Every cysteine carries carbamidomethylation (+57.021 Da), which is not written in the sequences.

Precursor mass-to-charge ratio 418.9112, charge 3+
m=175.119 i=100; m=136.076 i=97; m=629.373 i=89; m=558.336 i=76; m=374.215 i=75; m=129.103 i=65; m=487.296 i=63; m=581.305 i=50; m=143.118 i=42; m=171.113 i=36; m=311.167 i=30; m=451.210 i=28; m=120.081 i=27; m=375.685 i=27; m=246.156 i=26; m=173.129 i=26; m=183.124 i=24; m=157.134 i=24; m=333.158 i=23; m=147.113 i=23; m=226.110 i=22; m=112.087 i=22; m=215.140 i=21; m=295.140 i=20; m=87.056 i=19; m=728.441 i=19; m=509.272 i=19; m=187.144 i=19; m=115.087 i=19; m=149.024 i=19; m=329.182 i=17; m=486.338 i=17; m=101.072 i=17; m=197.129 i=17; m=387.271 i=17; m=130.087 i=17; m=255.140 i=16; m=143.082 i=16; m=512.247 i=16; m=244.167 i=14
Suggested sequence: LTNPTVAALQAR (confidence 99%)
Mods: none; Theoretical neutral mass: 1253.7092 Da; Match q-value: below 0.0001; Protein: O-acetylhomoserine sulfhydrolase (Pden_1933, A1B3D2); Residues: 59-70; Measured neutral mass: 1253.712 Da; Residues the ladder does not order: L1-T2, P4-T5
Assignments:
y(1)+	175.119
y(6)+	629.373
y(5)+	558.336
y(3)+	374.215
y(4)+	487.296
internal VA-CO	143.118
internal VA	171.113
y(2)+	246.156
R-NH3 immonium	112.087
b(2)+	215.140
N immonium	87.056
y(7)+	728.441
b(5)-H2O+	509.272
a(2)+	187.144
internal AA-CO	115.087
b(3)+	329.182
Q immonium	101.072
b(2)-H2O+	197.129
internal AA	143.082

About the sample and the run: The sample is from Paracoccus denitrificans PD1222. Recorded for this sample: strain: PD1222; material: cells; time: mid-exponential phase; extract: SDS lysate, tryptic peptides (SP3). The peptides result from digestion with trypsin. The mass spectrometer used for acquisition was Q Exactive.